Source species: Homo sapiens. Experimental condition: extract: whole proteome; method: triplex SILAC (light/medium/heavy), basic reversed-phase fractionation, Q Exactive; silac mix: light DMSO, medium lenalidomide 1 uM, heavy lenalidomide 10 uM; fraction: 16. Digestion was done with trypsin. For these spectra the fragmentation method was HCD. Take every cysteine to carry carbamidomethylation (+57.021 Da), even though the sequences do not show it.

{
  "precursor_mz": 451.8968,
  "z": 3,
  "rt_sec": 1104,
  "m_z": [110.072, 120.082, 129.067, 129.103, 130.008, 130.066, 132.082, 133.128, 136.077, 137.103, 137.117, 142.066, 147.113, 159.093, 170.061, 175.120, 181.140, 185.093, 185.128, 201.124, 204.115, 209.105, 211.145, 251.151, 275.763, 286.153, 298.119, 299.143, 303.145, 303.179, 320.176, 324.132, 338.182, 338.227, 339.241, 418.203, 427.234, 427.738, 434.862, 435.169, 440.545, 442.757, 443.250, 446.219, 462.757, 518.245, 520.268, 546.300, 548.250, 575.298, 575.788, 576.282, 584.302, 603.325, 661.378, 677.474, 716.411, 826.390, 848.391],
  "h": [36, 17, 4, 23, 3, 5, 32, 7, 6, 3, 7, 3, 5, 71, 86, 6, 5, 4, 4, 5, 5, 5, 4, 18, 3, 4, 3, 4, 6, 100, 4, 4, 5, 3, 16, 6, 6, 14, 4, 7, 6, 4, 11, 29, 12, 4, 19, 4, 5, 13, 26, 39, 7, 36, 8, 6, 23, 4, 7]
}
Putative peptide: WQDAHLGKDQR, confident, 99%
Modifications: none
Mass error: +7.4 ppm
Matched intensity: 52%
Cleavages seen: 10 of 10
Protein's organism: Homo sapiens
Peak annotations: 110.072 -> H immonium, 159.093 -> W immonium, 175.120 -> y1+, 209.105 -> AH internal, 251.151 -> HL internal, 286.153 -> y2-NH3+, 298.119 -> b2-NH3+, 303.179 -> y2+, 324.132 -> DAH internal, 418.203 -> y3+, 427.234 -> y7++, 446.219 -> precursor-NH3+++, 462.757 -> y8++, 520.268 -> y9++, 546.300 -> y4+, 575.298 -> y10-H2O++, 575.788 -> y10-NH3++, 584.302 -> y10++, 603.325 -> y5+, 716.411 -> y6+